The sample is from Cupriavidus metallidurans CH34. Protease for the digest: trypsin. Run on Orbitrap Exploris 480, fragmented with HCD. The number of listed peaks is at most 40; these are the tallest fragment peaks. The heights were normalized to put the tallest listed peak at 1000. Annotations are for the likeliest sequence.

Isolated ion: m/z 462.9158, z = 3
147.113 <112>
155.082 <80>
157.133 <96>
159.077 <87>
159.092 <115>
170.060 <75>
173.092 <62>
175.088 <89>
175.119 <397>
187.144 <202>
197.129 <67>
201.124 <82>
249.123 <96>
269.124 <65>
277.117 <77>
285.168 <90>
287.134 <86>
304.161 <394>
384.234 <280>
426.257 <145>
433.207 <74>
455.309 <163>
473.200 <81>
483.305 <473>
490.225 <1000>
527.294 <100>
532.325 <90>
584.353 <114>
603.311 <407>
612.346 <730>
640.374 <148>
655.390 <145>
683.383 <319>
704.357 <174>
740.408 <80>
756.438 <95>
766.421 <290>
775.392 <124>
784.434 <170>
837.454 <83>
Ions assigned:
490.225: y4
612.346: b5
483.305: b4
603.311: y5
175.119: y1
304.161: y2
683.383: b6
766.421: b7-H2O
384.234: b3
704.357: y6
784.434: b7
455.309: a4
655.390: a6
775.392: y7
584.353: a5
756.438: a7
285.168: b2
287.134: y2-NH3
473.200: y4-NH3
155.082: internal-AT-H2O
433.207: y3
173.092: internal-AT
Sequence: [Carbamidomethyl]-RAVVEATLGEER - leaning
Measured neutral mass: 1385.726 Da